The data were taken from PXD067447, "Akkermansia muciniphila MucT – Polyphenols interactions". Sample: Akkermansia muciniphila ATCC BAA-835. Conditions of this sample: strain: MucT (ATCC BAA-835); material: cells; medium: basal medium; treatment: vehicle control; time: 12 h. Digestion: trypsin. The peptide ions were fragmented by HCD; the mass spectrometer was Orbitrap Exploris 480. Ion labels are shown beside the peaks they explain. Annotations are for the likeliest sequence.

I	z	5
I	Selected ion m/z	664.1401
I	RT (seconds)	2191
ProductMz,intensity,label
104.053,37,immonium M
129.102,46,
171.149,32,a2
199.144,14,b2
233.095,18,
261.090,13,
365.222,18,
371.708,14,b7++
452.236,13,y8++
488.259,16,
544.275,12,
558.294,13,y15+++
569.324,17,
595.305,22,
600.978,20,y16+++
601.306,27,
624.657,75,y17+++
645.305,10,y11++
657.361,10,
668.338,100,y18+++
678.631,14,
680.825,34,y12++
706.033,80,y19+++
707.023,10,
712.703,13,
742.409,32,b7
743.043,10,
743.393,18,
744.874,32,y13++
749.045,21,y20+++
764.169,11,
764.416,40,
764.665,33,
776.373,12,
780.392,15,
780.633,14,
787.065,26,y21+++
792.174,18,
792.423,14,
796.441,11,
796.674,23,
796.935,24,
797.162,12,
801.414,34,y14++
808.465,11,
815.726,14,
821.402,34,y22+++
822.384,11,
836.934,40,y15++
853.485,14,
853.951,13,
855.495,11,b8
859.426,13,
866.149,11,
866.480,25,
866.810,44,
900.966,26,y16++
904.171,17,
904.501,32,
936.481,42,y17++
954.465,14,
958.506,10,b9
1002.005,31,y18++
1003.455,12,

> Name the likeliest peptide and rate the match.
VVKAQTDLCNELMAQALKAQEEGRTEEVGR (high)

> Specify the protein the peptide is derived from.
Protein translocase subunit SecA (secA, B2UPV6), residues 330 to 359.

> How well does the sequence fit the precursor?
Using the theoretical m/z of 664.1383, one obtains an error of +2.7 ppm.

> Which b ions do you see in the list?
b2, b7, b8 and b9.